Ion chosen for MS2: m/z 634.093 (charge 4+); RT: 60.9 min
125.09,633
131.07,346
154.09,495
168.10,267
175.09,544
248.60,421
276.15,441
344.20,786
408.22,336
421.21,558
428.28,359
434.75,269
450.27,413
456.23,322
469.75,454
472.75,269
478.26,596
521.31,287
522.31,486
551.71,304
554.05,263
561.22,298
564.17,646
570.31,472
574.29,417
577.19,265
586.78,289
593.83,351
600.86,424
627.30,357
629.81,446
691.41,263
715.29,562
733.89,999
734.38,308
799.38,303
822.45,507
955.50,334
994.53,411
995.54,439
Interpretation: KLEQPMNLIPFVETAMGLLNFK (probable, 90%)
Chemical formula: C117H189N27O31S2
Theoretical neutral mass: 2532.3484 Da
Intensity explained: 22%
Bond coverage: 7 of 21
Protein match: Citramalyl-CoA lyase, mitochondrial (CLYBL, Q8N0X4)
Position in protein: 159-180
Taxon: Homo sapiens
Neutral mass: 2532.343 Da
Fragment ions:
125.09,633 ?
131.07,346 ?
154.09,495 ?
168.10,267 ?
175.09,544 ?
248.60,421 ?
276.15,441 ?
344.20,786 ?
408.22,336 y3
421.21,558 b7^2
428.28,359 ?
434.75,269 ?
450.27,413 ?
456.23,322 ?
469.75,454 ?
472.75,269 ?
478.26,596 ?
521.31,287 y4
522.31,486 ?
551.71,304 ?
554.05,263 ?
561.22,298 ?
564.17,646 ?
570.31,472 ?
574.29,417 ?
577.19,265 ?
586.78,289 ?
593.83,351 ?
600.86,424 ?
627.30,357 ?
629.81,446 ?
691.41,263 y6
715.29,562 ?
733.89,999 y13^2
734.38,308 ?
799.38,303 ?
822.45,507 y7
955.50,334 ?
994.53,411 y9
995.54,439 y9 iso1

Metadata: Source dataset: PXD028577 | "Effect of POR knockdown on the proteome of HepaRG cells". The origin of the sample is Homo sapiens. Sample conditions: strain: HepaRG; material: differentiated HepaRG cells. The protease used was trypsin. Data were collected on 6550 iFunnel Q-TOF LC/MS.